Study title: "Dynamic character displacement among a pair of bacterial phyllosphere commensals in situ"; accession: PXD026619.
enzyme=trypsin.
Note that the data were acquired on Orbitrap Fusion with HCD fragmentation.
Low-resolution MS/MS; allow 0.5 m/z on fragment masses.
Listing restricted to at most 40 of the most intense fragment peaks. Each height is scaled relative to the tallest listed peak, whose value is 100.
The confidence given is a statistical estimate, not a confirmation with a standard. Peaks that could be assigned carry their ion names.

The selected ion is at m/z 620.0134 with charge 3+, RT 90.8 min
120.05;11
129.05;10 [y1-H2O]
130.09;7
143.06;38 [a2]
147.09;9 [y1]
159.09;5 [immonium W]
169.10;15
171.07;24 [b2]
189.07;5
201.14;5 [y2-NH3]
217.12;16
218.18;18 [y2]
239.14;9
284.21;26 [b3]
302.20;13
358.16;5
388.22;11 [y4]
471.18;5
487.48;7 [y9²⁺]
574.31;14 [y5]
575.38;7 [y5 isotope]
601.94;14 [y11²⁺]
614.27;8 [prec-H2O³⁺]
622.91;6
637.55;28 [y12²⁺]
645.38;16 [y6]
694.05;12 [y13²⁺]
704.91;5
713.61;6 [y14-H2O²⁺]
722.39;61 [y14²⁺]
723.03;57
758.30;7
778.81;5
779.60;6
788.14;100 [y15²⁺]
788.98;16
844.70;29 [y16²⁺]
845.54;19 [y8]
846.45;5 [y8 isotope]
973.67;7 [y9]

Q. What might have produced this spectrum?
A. GLIMGLANDKSLAWGIAK
Confidence: 99%
Lower-ranked matches: none close

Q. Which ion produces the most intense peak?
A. What appears at m/z 788.14 is y15²⁺, namely the last 15 residues (MGLANDKSLAWGIAK), charge 2+.

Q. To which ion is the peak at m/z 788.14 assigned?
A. Peak m/z 788.14 -> y15²⁺: the last 15 residues (MGLANDKSLAWGIAK), charge 2+.

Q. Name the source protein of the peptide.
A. Enoyl-[acyl-carrier-protein] reductase [NADH] (fabI, A0ABX1UH70, Sphingomonas sanguinis), residues 10 to 27 (shared; other genes: 4).